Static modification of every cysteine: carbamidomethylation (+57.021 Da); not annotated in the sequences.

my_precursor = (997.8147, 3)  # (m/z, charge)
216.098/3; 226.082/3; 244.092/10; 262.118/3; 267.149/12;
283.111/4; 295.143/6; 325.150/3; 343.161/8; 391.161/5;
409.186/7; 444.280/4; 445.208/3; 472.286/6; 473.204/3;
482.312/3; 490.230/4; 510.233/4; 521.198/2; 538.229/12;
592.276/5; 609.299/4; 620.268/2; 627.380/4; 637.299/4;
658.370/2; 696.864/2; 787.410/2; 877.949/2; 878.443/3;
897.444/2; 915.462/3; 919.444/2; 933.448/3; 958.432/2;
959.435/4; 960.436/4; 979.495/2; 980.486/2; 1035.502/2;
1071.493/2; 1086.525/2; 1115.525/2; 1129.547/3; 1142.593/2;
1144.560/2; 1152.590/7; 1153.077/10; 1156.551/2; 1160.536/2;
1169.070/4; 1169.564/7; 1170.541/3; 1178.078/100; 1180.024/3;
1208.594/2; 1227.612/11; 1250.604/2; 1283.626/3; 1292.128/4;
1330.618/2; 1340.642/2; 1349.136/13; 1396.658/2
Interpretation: FFNEVPSTWEQAYGPPNLPEVERER
Conf.: highly likely
Competing matches: -
PTMs: none | Formula: C136H195N35O42 | Measured neutral mass: 2990.422 Da
Matched peaks:
216.098/3 int NE-CO; 226.082/3 int NE-H2O; 244.092/10 int NE; 262.118/3 int FN; 267.149/12 a2;
283.111/4 ?; 295.143/6 b2; 325.150/3 int NEV-H2O; 343.161/8 int NEV; 391.161/5 int FNE;
409.186/7 b3; 444.280/4 ?; 445.208/3 ?; 472.286/6 ?; 473.204/3 ?;
482.312/3 ?; 490.230/4 int FNEV; 510.233/4 a4; 521.198/2 b4-NH3; 538.229/12 b4;
592.276/5 ?; 609.299/4 a5; 620.268/2 b5-NH3; 627.380/4 ?; 637.299/4 b5;
658.370/2 ?; 696.864/2 y12²⁺; 787.410/2 ?; 877.949/2 y15²⁺; 878.443/3 y15²⁺+i;
897.444/2 y7-NH3; 915.462/3 ?; 919.444/2 ?; 933.448/3 y16-H2O²⁺; 958.432/2 ?;
959.435/4 ?; 960.436/4 ?; 979.495/2 ?; 980.486/2 ?; 1035.502/2 y17²⁺;
1071.493/2 ?; 1086.525/2 ?; 1115.525/2 ?; 1129.547/3 y19²⁺; 1142.593/2 ?;
1144.560/2 ?; 1152.590/7 ?; 1153.077/10 ?; 1156.551/2 ?; 1160.536/2 ?;
1169.070/4 y20-H2O²⁺; 1169.564/7 y20-NH3²⁺; 1170.541/3 ?; 1178.078/100 y20²⁺; 1180.024/3 ?;
1208.594/2 ?; 1227.612/11 y21²⁺; 1250.604/2 ?; 1283.626/3 y22-NH3²⁺; 1292.128/4 y22²⁺;
1330.618/2 ?; 1340.642/2 y23-NH3²⁺; 1349.136/13 y23²⁺; 1396.658/2 ?

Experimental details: In terms of species, the sample is from Ectocarpus siliculosus. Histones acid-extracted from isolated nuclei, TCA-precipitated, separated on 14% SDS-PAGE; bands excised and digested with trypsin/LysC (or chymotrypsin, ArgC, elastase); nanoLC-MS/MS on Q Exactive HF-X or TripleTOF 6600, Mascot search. Conditions of this sample: strain: Ec32; material: histones from isolated nuclei; extract: acid-extracted histones, SDS-PAGE gel band, protease digest. Proteolysis: trypsin. Instrument: Q Exactive HF-X, HCD.